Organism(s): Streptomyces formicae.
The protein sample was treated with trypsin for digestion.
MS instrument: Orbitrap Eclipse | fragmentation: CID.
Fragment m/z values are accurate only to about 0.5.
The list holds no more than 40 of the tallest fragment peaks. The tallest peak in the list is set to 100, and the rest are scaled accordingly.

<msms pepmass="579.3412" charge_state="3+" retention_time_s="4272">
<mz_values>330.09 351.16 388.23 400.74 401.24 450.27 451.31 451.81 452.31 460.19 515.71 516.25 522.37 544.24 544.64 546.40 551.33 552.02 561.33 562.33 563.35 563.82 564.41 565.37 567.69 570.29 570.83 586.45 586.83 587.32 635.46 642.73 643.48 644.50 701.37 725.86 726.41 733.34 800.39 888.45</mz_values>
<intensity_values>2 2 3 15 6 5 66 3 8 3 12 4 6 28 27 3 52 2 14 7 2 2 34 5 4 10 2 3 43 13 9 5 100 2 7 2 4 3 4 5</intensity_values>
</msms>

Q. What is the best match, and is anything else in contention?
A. [TMTpro]-DPALVDDAALK[TMTpro]
Match confidence: high

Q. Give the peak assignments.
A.
451.31 → y1+
564.41 → y2+
635.46 → y3+
701.37 → b4+
800.39 → b5+
400.74 → b5++
515.71 → b7++
551.33 → b8++
586.83 → b9++
643.48 → b10++
546.40 → y2-H2O+
570.29 → b3-H2O+
565.37 → y2+ M+1

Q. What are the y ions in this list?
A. y1, y2 and y3.

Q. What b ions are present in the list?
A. b4, b5, b7, b8, b9 and b10.

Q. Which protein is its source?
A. Phosphotransferase system IIB component (KY5_3042c, A0A291Q8D2), residues 34 to 44.